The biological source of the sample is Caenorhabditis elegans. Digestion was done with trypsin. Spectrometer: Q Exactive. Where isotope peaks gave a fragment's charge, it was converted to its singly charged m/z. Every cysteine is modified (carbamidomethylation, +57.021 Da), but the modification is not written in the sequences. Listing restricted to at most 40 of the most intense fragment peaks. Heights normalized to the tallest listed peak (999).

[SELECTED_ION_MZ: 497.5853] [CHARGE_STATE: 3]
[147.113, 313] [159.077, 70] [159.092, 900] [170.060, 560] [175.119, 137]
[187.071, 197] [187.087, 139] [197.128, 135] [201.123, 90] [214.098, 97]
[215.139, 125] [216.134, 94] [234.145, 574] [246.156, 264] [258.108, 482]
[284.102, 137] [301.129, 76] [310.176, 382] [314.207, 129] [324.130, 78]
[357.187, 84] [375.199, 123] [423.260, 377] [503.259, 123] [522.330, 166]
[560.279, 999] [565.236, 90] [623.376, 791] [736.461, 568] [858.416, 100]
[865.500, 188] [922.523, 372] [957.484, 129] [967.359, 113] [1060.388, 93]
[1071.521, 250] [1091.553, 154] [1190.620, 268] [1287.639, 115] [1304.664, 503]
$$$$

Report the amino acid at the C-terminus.
That is lysine (K).

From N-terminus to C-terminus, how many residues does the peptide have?
13 residues long.

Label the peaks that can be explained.
y1 at 147.113 | y2 at 234.145 | y10 at 1091.553 | y11 at 1190.620 | y12 at 1304.664 | b2 at 301.129 | y2-H2O at 216.134 | y12-NH3 at 1287.639 | b2-NH3 at 284.102 | immonium W at 159.092

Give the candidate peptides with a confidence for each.
WNVSRPSLMADSK
Posterior probability: 99%

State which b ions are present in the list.
b2.